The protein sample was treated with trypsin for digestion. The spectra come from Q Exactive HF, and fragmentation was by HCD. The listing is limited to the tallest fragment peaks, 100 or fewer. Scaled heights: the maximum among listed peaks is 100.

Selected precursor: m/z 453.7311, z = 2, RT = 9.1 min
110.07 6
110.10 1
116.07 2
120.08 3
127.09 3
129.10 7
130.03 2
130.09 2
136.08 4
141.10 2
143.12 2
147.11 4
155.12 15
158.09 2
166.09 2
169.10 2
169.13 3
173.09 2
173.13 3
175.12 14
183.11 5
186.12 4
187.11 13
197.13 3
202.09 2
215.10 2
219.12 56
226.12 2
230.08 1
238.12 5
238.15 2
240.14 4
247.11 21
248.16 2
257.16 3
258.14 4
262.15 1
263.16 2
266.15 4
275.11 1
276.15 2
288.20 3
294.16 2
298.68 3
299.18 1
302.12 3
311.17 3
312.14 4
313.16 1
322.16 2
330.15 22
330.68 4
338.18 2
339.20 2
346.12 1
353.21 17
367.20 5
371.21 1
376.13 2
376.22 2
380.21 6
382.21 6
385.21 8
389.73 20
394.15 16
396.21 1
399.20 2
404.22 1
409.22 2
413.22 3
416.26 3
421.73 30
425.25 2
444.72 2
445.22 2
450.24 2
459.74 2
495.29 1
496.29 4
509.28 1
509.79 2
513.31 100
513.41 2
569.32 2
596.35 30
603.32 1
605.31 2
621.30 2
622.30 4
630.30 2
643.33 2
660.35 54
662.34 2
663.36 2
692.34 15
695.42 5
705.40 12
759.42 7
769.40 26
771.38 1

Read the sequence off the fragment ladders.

The 2+ precursor at m/z 453.7311 corresponds to a neutral mass of 905.448 Da.

The y ladder begins at 19.018 (water plus a proton) and is read from the C-terminus:
y1 175.12: +156.10 = R
y2 288.20: +113.08 = L/I
y3 416.26: +128.06 = Q
y4 513.31: +97.05 = P
y5 660.35: +147.04 = M(+15.99)
y6 759.42: +99.07 = V
Final y -> MH+: 147.03 = M(+15.99)

For the b series, read from the N-terminus and start from a proton (1.007):
b2 247.11: +246.10 = a gap that could be M(+15.99) + V
b3 394.15: +147.04 = M(+15.99)

The matching sequence is M(ox)VM(ox)PQLR, which has a calculated mass of 905.446 Da. The steps do not tell L from I, so the letters chosen there are not shown by the ladders.

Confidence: 99%
Marked peaks: 175.12 y1, 288.20 y2, 416.26 y3, 513.31 y4, 257.16 y4^2+, 660.35 y5, 330.68 y5^2+, 759.42 y6, 380.21 y6^2+, 247.11 b2, 394.15 b3, 158.09 y1-17, 496.29 y4-17, 596.35 y5-64, 643.33 y5-17, 298.68 y5-64^2+, 322.16 y5-17^2+, 695.42 y6-64, 183.11 b2-64, 330.15 b3-64, 376.13 b3-18, 219.12 a2, 421.73 p-64^2+, 444.72 p-18^2+, 226.12 internal PQ, 339.20 internal PQL, 445.22 p-18^2+ isotope